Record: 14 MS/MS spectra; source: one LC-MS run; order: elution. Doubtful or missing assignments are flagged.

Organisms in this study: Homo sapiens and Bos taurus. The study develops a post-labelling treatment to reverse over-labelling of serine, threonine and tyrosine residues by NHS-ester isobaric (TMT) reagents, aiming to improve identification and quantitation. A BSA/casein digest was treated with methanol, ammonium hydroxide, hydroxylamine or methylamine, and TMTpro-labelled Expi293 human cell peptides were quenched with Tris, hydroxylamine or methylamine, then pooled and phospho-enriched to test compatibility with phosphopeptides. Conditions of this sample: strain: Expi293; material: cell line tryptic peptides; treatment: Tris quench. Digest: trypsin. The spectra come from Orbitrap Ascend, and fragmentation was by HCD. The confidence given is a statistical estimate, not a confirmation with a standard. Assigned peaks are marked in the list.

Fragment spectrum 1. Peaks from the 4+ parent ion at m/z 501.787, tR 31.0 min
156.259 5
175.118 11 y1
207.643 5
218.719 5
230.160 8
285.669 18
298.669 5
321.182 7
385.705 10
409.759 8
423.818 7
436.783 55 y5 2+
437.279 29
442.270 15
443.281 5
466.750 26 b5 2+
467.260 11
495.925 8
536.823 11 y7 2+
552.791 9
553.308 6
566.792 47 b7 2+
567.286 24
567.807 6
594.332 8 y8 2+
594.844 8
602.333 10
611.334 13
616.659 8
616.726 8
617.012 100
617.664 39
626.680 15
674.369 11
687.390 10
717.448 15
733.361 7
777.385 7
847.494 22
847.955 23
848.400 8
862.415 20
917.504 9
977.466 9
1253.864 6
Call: [TMTpro]-RNEIDAEPPAK[TMTpro]R [90%]

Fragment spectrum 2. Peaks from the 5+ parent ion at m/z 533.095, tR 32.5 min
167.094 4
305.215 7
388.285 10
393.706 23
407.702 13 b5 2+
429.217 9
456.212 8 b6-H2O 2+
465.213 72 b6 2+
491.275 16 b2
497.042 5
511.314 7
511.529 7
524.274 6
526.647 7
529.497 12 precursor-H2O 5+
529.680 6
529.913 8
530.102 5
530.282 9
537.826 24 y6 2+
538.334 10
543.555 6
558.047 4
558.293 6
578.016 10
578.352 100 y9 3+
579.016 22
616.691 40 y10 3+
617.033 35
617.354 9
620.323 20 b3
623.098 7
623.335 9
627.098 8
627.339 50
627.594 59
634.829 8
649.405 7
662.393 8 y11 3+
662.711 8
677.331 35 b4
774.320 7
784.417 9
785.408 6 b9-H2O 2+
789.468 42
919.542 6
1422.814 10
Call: [TMTpro]-GEEGHDPK[TMTpro]EPEQLRK[TMTpro] [90%]

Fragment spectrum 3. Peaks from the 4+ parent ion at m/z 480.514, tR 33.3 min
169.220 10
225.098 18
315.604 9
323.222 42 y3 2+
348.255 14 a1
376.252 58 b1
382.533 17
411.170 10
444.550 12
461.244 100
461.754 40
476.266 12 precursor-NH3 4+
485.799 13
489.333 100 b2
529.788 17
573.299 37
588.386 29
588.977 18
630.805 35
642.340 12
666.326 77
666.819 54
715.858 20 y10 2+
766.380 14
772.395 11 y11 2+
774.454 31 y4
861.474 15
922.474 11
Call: [TMTpro]-ALPDC[Carbamidomethyl]GVQEPPK[TMTpro] [55%]

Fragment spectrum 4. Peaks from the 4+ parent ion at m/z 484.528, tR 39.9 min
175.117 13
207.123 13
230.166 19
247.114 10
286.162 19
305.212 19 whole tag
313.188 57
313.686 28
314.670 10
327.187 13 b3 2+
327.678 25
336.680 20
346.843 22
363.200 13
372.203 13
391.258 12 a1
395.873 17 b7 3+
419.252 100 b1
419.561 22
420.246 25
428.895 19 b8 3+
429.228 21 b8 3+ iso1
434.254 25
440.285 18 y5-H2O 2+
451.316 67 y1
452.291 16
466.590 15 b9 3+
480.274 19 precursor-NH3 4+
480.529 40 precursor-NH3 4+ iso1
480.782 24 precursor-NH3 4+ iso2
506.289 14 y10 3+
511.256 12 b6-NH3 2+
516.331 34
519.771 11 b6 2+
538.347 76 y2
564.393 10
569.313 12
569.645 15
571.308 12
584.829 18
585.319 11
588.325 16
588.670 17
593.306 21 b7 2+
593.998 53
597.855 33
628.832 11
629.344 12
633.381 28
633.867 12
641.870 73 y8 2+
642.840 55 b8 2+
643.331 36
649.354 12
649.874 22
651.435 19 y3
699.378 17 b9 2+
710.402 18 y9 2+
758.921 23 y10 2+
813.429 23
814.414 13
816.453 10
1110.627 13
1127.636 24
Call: [TMTpro]-NPHNDRFVLSK[TMTpro] [99%]

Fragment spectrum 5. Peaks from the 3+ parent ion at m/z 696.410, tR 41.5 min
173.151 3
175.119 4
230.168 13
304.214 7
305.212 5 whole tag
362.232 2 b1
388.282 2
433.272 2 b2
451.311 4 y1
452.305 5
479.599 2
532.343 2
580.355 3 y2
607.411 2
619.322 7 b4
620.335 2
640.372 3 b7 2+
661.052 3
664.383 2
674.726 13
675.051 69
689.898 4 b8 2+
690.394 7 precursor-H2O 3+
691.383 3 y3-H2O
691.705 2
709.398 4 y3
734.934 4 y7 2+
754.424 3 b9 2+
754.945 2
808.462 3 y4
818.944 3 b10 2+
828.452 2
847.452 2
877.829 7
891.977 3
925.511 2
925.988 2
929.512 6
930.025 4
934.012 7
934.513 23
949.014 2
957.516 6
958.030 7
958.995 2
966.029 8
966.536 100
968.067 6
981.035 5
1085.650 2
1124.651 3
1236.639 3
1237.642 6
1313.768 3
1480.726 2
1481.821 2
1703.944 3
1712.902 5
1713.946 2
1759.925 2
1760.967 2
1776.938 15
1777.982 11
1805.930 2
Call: [TMTpro]-GAADVEK[TMTpro]VEEK[TMTpro] [90%]

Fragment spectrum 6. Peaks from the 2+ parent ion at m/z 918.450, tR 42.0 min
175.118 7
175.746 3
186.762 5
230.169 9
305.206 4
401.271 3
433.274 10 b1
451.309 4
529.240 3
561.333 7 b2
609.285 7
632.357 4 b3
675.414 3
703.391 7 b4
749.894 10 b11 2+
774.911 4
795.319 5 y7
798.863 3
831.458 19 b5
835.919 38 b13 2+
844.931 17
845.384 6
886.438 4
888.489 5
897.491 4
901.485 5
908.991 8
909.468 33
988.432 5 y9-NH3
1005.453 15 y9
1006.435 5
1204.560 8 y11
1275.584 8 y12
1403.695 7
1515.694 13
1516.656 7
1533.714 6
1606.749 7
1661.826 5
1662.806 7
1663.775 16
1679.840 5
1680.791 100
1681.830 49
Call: [TMTpro]-QQAAQPLGERDGDF [99%]

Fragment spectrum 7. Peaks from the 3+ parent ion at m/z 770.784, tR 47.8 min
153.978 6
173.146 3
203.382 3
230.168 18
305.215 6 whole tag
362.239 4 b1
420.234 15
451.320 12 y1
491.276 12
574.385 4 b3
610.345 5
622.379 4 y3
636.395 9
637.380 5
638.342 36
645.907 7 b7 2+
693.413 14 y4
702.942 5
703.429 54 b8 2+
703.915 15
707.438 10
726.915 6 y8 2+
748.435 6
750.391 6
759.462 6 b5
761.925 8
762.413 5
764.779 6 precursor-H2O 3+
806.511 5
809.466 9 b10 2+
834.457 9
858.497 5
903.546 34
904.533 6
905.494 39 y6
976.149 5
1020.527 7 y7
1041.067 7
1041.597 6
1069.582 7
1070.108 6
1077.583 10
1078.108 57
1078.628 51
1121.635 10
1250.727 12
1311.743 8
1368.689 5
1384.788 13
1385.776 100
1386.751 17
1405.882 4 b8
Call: [TMTpro]-GIVNAVK[TMTpro]DPDANGK[TMTpro] [99%]

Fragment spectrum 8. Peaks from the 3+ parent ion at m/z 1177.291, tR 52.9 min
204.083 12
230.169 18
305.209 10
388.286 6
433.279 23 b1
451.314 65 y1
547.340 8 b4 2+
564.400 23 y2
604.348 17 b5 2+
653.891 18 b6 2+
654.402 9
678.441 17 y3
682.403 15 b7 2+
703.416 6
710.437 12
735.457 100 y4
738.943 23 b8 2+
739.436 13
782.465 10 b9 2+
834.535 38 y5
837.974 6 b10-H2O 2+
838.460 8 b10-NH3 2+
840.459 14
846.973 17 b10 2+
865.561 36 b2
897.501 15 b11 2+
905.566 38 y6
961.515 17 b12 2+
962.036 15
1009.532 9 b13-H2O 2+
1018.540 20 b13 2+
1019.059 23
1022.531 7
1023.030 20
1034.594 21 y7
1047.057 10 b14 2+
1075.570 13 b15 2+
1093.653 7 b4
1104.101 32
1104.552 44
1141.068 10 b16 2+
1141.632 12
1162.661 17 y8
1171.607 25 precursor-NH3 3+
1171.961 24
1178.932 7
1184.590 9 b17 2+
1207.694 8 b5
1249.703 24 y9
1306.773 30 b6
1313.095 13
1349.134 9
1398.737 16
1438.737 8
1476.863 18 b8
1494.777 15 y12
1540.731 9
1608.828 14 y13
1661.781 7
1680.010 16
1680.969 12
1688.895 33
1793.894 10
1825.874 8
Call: [TMTpro]-QK[TMTpro]PMNVGLSETQNGGMSQEAVGNIK[TMTpro] [99%]

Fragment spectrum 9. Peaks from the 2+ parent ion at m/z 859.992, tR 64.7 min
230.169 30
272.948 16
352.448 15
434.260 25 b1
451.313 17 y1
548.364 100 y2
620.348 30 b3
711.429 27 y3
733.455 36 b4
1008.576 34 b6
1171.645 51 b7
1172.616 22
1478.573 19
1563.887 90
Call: [TMTpro]-ESVLQFYPK[TMTpro] [99%]

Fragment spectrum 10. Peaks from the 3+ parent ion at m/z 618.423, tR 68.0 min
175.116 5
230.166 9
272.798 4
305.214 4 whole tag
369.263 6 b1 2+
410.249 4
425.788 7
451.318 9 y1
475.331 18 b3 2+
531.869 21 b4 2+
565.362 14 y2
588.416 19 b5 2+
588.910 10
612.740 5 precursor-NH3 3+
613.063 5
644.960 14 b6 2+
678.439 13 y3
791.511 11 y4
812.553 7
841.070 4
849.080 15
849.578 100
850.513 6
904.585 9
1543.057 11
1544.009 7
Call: [TMTpro]-K[TMTpro]LVLILNK[TMTpro] [99%]

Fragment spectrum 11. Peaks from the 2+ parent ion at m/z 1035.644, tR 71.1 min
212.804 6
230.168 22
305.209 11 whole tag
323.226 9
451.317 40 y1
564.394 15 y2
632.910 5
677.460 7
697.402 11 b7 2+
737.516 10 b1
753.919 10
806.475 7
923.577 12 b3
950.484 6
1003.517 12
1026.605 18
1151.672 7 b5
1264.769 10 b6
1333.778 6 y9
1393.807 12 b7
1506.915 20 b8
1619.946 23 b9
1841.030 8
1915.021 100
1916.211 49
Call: [TMTpro]-K[TMTpro]ADEVLEILK[TMTpro] [99%]

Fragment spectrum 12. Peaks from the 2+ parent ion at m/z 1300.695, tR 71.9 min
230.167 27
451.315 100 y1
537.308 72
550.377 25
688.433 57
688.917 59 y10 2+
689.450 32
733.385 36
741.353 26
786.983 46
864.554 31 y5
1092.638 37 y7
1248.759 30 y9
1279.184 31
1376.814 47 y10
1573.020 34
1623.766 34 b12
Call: [TMTpro]-EAVEQFESQGVDLSNIVK[TMTpro] [90%]

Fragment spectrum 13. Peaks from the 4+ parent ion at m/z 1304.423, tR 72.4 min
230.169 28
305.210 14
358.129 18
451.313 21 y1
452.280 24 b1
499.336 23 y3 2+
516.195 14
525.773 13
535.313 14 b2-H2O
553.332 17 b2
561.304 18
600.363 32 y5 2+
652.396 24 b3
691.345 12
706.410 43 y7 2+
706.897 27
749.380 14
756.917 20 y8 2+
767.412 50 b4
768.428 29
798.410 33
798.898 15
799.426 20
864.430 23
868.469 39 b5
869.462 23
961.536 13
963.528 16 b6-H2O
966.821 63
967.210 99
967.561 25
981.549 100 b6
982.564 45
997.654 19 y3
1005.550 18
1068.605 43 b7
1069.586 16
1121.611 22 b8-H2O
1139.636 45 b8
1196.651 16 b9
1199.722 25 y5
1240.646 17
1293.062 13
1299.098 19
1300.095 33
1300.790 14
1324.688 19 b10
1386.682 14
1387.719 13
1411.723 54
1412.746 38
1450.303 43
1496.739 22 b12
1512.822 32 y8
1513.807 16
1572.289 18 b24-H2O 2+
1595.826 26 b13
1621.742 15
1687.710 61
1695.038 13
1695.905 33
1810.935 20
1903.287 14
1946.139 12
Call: [TMTpro]-FTVDTISAGQGDVM[Oxidation]VFVEDPEGNK[TMTpro]EEALVTPDSDK[TMTpro]NK[TMTpro] [85%]

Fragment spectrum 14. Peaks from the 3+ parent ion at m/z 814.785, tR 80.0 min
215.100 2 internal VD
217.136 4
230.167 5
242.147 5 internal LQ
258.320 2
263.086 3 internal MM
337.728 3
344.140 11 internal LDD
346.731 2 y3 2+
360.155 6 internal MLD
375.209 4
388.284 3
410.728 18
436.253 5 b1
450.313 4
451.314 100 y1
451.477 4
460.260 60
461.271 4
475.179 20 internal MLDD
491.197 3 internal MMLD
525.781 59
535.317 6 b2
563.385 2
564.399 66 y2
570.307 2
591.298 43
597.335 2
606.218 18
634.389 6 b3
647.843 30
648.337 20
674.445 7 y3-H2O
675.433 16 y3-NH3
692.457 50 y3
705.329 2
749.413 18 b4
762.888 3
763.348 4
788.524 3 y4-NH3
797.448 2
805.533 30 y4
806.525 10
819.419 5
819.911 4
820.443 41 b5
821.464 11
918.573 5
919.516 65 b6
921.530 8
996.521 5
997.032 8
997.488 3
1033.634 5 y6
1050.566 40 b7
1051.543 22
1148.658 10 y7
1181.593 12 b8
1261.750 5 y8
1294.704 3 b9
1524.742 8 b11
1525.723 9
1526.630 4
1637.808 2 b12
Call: [TMTpro]-MVVDAVMMLDDLLQLK[TMTpro] [99%]